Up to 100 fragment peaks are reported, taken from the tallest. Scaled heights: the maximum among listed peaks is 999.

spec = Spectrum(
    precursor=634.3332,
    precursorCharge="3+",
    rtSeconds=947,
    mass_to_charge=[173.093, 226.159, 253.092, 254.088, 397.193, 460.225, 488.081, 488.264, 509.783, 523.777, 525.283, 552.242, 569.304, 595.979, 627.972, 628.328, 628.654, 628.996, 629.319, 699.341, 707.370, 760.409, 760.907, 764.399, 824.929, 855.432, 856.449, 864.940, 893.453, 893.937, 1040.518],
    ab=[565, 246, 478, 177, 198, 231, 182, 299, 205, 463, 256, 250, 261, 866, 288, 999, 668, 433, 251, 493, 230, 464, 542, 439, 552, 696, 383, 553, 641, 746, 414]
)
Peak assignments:
y8 628.328
y11 855.432
precursor-NH3(3+) 628.654
b23(2+) 893.453
y2 173.093
b22(2+) 864.940
y9 699.341
b13(2+) 523.777
b9 764.399
precursor-NH3(3+) M+1 628.996
y14 1040.518
b22-NH3(2+) 856.449
b12(2+) 488.264
y15(2+) 569.304
b8 707.370
Candidate sequences:
* GRKGPGPGGPGGAGVARGGAGGGP: 0.90
Error: +0.1 ppm; Backbone bonds with an ion: 9 of 23; From protein: Neurogranin (NRGN, Q92686); Organism: Homo sapiens; Observed mass: 1899.978 Da; Order not fixed by the main ion series: G1-G8, G14-V15, R17-G22

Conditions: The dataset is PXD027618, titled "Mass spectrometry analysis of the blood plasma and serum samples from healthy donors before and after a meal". The origin of the sample is Homo sapiens. Data were acquired on peptides that had not been treated with a protease. Mass spectrometer: Q Exactive HF.